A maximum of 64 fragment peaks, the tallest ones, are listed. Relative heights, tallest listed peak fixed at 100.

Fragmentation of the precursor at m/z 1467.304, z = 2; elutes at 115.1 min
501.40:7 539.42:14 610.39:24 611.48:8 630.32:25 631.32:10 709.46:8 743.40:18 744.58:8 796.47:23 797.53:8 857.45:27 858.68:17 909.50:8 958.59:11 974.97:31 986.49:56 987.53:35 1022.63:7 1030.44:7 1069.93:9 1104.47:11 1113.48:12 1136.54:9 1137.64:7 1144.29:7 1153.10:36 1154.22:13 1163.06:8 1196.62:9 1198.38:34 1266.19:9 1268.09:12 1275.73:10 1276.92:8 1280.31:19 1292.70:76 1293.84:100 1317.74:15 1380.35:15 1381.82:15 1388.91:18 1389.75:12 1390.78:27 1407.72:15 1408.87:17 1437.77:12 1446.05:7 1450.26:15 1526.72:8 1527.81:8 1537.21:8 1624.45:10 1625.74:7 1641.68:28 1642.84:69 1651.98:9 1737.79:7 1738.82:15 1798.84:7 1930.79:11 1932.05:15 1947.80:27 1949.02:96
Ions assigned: 1292.70 [y(9)] | 986.49 [b(7)] | 1153.10 [y(18)²⁺] | 987.53 [b(7) isotope] | 1198.38 [b(20)²⁺] | 974.97 [y(15)²⁺] | 1641.68 [b(13)] | 1390.78 [y(10)-NH3] | 857.45 [b(6)] | 630.32 [b(4)] | 610.39 [y(3)] | 796.47 [y(5)] | 743.40 [b(5)] | 1407.72 [y(10)] | 539.42 [y(2)] | 1268.09 [y(20)²⁺] | 958.59 [a(7)] | 631.32 [b(4) isotope] | 1275.73 [y(9)-NH3] | 1196.62 [b(9)] | 1136.54 [y(8)] | 909.50 [y(6)] | 797.53 [y(5) isotope] | 1276.92 [y(9)-NH3 isotope] | 1527.81 [b(12) isotope] | 744.58 [b(5) isotope] | 1526.72 [b(12)] | 709.46 [y(4)] | 1163.06 [b(19)²⁺] | 611.48 [y(3) isotope] | 1137.64 [y(8) isotope] | 1737.79 [y(13)] | 1022.63 [y(7)] | 501.40 [b(3)]
Interpretation: (+229.16)-AVTELNEPLSNEDRNLLSVAYK(+229.16) (high)
Formula: C123[13C]8H215N31[15N]2O42 | Calculated mass: 2932.5911 Da | Explained intensity: 51% | Bond coverage: 16 of 21 | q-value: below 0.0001 | Protein's organism: Mus musculus | Neutral mass: 2932.593 Da | Order taken from the database: A1-V2, P8-L9, S10-E12, Y21-K22

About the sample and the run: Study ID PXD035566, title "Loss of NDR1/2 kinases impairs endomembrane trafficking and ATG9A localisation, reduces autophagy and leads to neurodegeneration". Species: Mus musculus. Sample conditions: strain: C57BL/6J background; material: hippocampus; time: postnatal day 20; extract: total proteome (phospho-enrichment flow-through), high-pH reversed-phase fraction; tmt mix: 5 control and 5 Ndr1/2 double knockout hippocampi; fraction: high-pH fraction 4. The proteins had been digested by trypsin. Fragmentation was carried out by CID, with Orbitrap Eclipse as the instrument. Fragment masses are of low resolution, good to about 0.5 m/z.